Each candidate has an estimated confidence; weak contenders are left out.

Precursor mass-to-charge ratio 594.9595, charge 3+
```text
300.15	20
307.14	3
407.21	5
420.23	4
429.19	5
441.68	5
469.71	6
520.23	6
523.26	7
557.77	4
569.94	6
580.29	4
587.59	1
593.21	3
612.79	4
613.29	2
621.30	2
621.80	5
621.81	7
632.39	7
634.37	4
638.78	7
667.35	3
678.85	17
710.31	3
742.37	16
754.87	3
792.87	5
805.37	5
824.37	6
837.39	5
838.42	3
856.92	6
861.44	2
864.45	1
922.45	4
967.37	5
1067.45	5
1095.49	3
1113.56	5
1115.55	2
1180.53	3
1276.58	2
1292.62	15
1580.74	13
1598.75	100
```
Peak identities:
- y2, 307.14
- y3, 420.23
- y5, 632.39
- y7, 861.44
- y10²⁺, 621.30
- y12²⁺, 742.37
- y13, 1598.75
- b3, 300.15
- b4, 429.19
- y10-NH3²⁺, 612.79
- y13-H2O, 1580.74
Best candidate: ALDEIQDHNDVLIC(cam)K
Estimated confidence: very high
Also possible: -
Modified residues: carbamidomethylation on C14 | Chemical formula: C75H123N21O27S | Mass error: -2.9 ppm | Share of listed intensity explained: 51% | Cleavages seen: 8 of 14 | Protein: Peptidase S8/S53 domain-containing protein (Fjoh_3058, A5FFE9) | Position in protein: 381-395 | Precursor neutral mass: 1781.857 Da

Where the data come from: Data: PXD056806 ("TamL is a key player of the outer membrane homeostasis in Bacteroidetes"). Origin (species): Flavobacterium johnsoniae. Sample conditions: medium: CYE medium. The enzyme used for digestion was trypsin. Instrument = timsTOF Pro.